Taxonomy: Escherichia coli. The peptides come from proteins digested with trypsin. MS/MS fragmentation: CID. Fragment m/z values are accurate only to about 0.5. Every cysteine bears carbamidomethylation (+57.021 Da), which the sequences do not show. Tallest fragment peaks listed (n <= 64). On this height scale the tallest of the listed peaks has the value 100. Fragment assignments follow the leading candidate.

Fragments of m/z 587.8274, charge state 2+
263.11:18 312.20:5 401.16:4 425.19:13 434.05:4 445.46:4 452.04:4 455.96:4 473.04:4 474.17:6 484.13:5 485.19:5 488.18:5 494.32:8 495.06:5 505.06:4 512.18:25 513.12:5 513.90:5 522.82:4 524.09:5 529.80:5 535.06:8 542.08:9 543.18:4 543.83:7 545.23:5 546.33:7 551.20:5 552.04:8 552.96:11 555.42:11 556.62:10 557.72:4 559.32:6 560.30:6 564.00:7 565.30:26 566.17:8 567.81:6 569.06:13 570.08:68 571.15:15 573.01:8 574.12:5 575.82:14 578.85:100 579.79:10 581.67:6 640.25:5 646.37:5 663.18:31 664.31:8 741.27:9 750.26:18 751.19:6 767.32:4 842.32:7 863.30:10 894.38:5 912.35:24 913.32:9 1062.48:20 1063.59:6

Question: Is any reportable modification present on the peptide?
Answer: Nope.

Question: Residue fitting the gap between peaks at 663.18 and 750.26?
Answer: Gap: 87.08 | Match: serine (S) | Residue mass: 87.03

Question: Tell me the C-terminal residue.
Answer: Phenylalanine (F)

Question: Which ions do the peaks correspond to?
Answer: y2 +PF 263.11 | y4 +GN 434.05 | y5 +T 535.06 | y7 +AG 663.18 | y8 +S 750.26 | y9 +L 863.30 | b3 +VVI 312.20 | b4 +L 425.19 | b5 +S 512.18 | b7 +AG 640.25 | b8 +T 741.27 | b10 +GN 912.35 | b5-H2O 494.32 | b6-H2O 565.30 | b10-H2O 894.38 | parent-H2O 2+ 578.85 | b5 isotope 513.12 | b6-H2O isotope 566.17 | y7 isotope 664.31 | y8 isotope 751.19 | b10 isotope 913.32

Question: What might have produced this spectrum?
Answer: VVILSAGTGNPF
Match confidence: secure

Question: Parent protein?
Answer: Uridylate kinase (pyrH, P0A7F1), residues 131 to 142.

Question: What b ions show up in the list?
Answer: b3, b4, b5, b7, b8 and b10.

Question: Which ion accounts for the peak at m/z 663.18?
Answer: The peak at m/z 663.18 is y7: the last 7 residues (AGTGNPF), charge 1+.